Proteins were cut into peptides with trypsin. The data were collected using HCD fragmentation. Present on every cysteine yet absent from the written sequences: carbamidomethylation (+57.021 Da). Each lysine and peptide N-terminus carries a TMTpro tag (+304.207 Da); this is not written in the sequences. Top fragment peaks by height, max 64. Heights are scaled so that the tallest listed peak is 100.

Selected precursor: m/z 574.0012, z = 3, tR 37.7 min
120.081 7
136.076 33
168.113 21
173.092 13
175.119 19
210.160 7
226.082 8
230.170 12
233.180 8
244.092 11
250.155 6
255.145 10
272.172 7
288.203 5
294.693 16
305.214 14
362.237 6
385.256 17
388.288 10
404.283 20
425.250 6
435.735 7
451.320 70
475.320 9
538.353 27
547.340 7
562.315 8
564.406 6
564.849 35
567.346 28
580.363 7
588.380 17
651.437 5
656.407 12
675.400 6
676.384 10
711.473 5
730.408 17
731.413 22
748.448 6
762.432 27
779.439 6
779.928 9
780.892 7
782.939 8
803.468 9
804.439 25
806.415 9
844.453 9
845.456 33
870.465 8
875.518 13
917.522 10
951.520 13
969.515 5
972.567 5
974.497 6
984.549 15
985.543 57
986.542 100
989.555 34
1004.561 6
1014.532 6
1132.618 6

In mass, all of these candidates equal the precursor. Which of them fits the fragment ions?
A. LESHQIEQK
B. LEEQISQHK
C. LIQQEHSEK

The answer is B, LEEQISQHK.

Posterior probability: 99%
Fragment ions: y(2) 2+ at 294.693, cleaved tag at 305.214, y(1) at 451.320, b(2) at 547.340, y(2) at 588.380, b(3) at 676.384, y(4) at 803.468, b(4) at 804.439, b(5) at 917.522, b(6)-H2O at 986.542, b(6) at 1004.561, b(7) at 1132.618